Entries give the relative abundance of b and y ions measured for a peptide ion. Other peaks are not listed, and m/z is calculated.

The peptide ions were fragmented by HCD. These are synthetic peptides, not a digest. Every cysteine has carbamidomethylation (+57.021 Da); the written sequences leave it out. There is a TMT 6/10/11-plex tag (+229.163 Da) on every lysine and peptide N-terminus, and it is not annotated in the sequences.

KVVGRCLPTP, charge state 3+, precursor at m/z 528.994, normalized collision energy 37
    116.0706,100 y1+
    217.1183,8 y2+
    294.2177,36 b1++
    314.1711,9 y3+
    343.7519,21 b2++
    393.2861,12 b3++
    421.7968,6 b4++
    499.8474,23 b5++
    579.8627,12 b6++
    587.4281,5 b1+
    636.4047,24 b7++
    684.9312,7 b8++
    735.4550,22 b9++
    800.4083,10 y7+
    899.4767,12 y8+
    998.5452,9 y9+

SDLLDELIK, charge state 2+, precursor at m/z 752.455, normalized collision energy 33
    317.2022,15 b1+
    376.2757,82 y1+
    432.2292,91 b2+
    489.3598,42 y2+
    545.3132,26 b3+
    602.4438,32 y3+
    658.3973,32 b4+
    731.4865,72 y4+
    773.4243,100 b5+
    846.5134,40 y5+
    902.4669,57 b6+
    959.5975,38 y6+
    1015.5509,59 b7+
    1072.6815,50 y7+
    1128.6350,27 b8+
    1187.7085,10 y8+

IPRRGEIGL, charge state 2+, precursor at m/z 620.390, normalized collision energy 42
    132.1019,10 y1+
    189.1234,21 y2+
    302.2074,4 y3+
    343.2543,100 b1+
    376.7583,12 b4++
    405.2690,10 b5++
    449.2669,19 y8++
    469.7903,56 b6++
    526.3323,6 b7++
    554.8431,31 b8++
    596.4081,8 b3+
    644.3726,24 y6+
    897.5265,30 y8+

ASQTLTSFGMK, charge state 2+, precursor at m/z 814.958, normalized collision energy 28
    301.2073,90 b1+
    376.2757,100 y1+
    388.2393,60 b2+
    507.3162,30 y2+
    516.2979,80 b3+
    564.3377,100 y3+
    617.3456,100 b4+
    711.4061,60 y4+
    730.4297,80 b5+
    798.4381,90 y5+
    831.4774,70 b6+
    899.4858,100 y6+
    918.5094,40 b7+
    1012.5699,50 y7+
    1065.5778,20 b8+
    1113.6176,40 y8+
    1122.5992,40 b9+
    1241.6761,20 y9+
    1253.6398,20 b10+
    1328.7081,40 y10+

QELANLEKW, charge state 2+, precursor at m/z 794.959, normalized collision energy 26
    358.2288,43 b1+
    487.2714,54 b2+
    562.3550,48 y2+
    600.3555,44 b3+
    671.3926,36 b4+
    691.3976,23 y3+
    692.9136,100 b8++
    785.4355,33 b5+
    804.4817,23 y4+
    898.5195,34 b6+
    918.5247,34 y5+
    989.5618,40 y6+
    1027.5621,38 b7+
    1102.6458,40 y7+
    1231.6884,48 y8+

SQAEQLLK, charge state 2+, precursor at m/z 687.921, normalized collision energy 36
    317.2022,35 b1+
    376.2757,100 y1+
    445.2608,47 b2+
    489.3598,54 y2+
    516.2979,33 b3+
    602.4438,38 y3+
    645.3405,56 b4+
    730.5024,42 y4+
    773.3991,80 b5+
    859.5450,30 y5+
    886.4832,78 b6+
    930.5822,36 y6+
    999.5672,55 b7+
    1058.6407,18 y7+

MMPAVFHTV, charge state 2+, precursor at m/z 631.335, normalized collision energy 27
    110.0706,46 imm. H
    219.1339,8 y2+
    356.1928,28 y3+
    361.2107,4 b1+
    492.2512,10 b2+
    503.2613,8 y4+
    522.2720,81 b7++
    572.7959,100 b8++
    602.3297,2 y5+
    660.3411,12 b4+
    759.4095,38 b5+
    770.4196,2 y7+
    906.4779,65 b6+
    1043.5367,3 b7+

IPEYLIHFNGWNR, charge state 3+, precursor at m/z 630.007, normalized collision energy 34
    175.1190,14 y1+
    289.1619,3 y2+
    343.2543,57 b1+
    440.3070,1 b2+
    465.7201,98 y7++
    475.2412,6 y3+
    522.2621,12 y8++
    532.2626,19 y4+
    548.3236,29 b7++
    569.3496,51 b3+
    578.8041,3 y9++
    621.8578,7 b8++
    646.3056,60 y5+
    660.3358,7 y10++
    678.8793,4 b9++
    707.3900,5 b10++
    732.4130,76 b4+
    773.3835,15 y12++
    793.3740,100 y6+
    845.4970,80 b5+
    857.4512,2 b12++
    930.4329,61 y7+
    958.5811,51 b6+
    1043.5170,14 y8+
    1156.6011,2 y9+
    1319.6643,1 y10+

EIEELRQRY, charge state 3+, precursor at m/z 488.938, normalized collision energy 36
    182.0812,11 y1+
    338.1823,8 y2+
    359.2128,67 b1+
    368.2166,98 y5++
    432.7379,17 y6++
    466.2408,27 y3+
    472.2969,82 b2+
    497.2592,5 y7++
    500.2873,10 b6++
    553.8013,20 y8++
    564.3165,15 b7++
    601.3395,100 b3+
    622.3420,6 y4+
    642.3671,3 b8++
    730.3821,97 b4+
    843.4661,5 b5+

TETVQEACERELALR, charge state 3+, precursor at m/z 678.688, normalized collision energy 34
    175.1190,100 y1+
    288.2030,6 y2+
    331.2179,13 b1+
    359.2401,11 y3+
    379.2376,34 y6++
    443.7589,8 y7++
    460.2605,19 b2+
    472.3242,23 y4+
    523.7742,4 y8++
    559.2928,90 y9++
    561.3082,37 b3+
    601.3668,15 y5+
    623.8141,3 y10++
    660.3766,43 b4+
    687.8433,7 y11++
    717.3483,10 b10++
    737.3776,5 y12++
    757.4679,1 y6+
    781.8696,17 b11++
    787.9014,14 y13++
    788.4351,26 b5+
    838.4116,16 b12++
    852.4227,10 y14++
    873.9301,40 b13++
    917.4777,23 b6+
    930.4722,30 b14++
    988.5148,6 b7+
    1148.5455,1 b8+
    1277.5881,1 b9+

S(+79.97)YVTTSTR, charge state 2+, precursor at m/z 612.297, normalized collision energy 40
    175.1190,100 y1+
    276.1666,11 y2+
    363.1987,9 y3+
    397.1686,16 b1+
    464.2463,13 y4+
    565.2940,27 y5+
    659.3003,10 b3+
    664.3624,19 y6+
    827.4258,30 y7+

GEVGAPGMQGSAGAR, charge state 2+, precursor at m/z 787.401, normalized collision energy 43
    175.1190,48 y1+
    246.1561,5 y2+
    287.1917,29 b1+
    303.1775,6 y3+
    374.2146,11 y4+
    416.2343,100 b2+
    461.2467,7 y5+
    515.3027,34 b3+
    518.2681,13 y6+
    572.3242,80 b4+
    643.3613,84 b5+
    646.3267,8 y7+
    777.3672,5 y8+
    797.4355,36 b7+
    834.3887,11 y9+
    928.4760,12 b8+
    931.4414,54 y10+
    1002.4785,10 y11+
    1059.5000,31 y12+
    1158.5684,20 y13+
    1287.6110,5 y14+

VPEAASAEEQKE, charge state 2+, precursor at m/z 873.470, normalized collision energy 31
    329.2386,100 b1+
    426.2914,1 b2+
    505.3183,6 y2+
    555.3340,7 b3+
    626.3711,5 b4+
    633.3769,7 y3+
    697.4082,5 b5+
    709.3541,20 y11++
    762.4195,7 y4+
    784.4402,2 b6+
    799.9431,9 b11++
    855.4774,2 b7+
    891.4621,4 y5+
    962.4992,4 y6+
    984.5200,2 b8+
    1049.5312,5 y7+
    1113.5625,2 b9+
    1120.5684,3 y8+
    1191.6055,4 y9+
    1417.7008,20 y11+